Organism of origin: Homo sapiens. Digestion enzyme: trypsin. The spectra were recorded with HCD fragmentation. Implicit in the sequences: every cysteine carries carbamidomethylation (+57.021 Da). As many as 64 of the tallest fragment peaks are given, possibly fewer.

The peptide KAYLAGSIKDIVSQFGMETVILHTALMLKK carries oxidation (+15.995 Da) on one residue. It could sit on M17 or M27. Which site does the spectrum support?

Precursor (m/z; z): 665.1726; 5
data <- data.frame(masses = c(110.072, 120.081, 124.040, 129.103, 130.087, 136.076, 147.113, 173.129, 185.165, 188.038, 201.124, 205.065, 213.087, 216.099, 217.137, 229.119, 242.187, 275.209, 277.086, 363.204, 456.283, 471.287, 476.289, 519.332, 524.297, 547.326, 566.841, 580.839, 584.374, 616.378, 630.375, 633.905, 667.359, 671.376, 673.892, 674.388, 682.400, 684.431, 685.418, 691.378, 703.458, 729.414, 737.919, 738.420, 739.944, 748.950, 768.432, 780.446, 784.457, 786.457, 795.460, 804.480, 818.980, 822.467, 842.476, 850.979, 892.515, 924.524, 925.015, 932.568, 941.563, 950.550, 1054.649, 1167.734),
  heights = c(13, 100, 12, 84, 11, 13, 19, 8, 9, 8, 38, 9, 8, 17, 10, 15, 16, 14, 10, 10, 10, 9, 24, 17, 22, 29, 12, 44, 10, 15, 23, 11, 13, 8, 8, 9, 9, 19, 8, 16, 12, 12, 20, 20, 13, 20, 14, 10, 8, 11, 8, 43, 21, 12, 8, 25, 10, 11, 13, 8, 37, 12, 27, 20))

Answer: M17 (KAYLAGSIKDIVSQFGM[Oxidation]ETVILHTALMLKK). M17 fits y13++ at 748.950, y8+ at 941.563 and y9+ at 1054.649; the alternative, M27, fails to.

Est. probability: 0.99
Fragment ions: 110.072 [imm(H)], 120.081 [imm(F)], 129.103 [y1-H2O+], 130.087 [y1-NH3+], 136.076 [imm(Y)], 147.113 [y1+], 173.129 [int. SI-CO], 201.124 [int. SI], 205.065 [int. GM[Oxidation]], 216.099 [int. SQ], 229.119 [int. DI], 242.187 [int. IK], 275.209 [y2+], 277.086 [int. M[Oxidation]E], 363.204 [b3+], 456.283 [int. KDIV], 471.287 [y8++], 476.289 [b4+], 519.332 [y4+], 524.297 [b10++], 547.326 [b5+], 580.839 [b11++], 584.374 [y10++], 630.375 [b12++], 633.905 [y11++], 673.892 [b13++], 674.388 [b13++ iso1], 684.431 [y12++], 691.378 [b7+], 703.458 [y6+], 729.414 [b14-NH3++], 737.919 [b14++], 738.420 [b14++ iso1], 739.944 [y13-H2O++], 748.950 [y13++], 786.457 [b8-H2O+], 818.980 [y15-CH4SO++], 822.467 [y14++], 850.979 [y15++], 932.568 [b9+], 941.563 [y8+], 1054.649 [y9+], 1167.734 [y10+]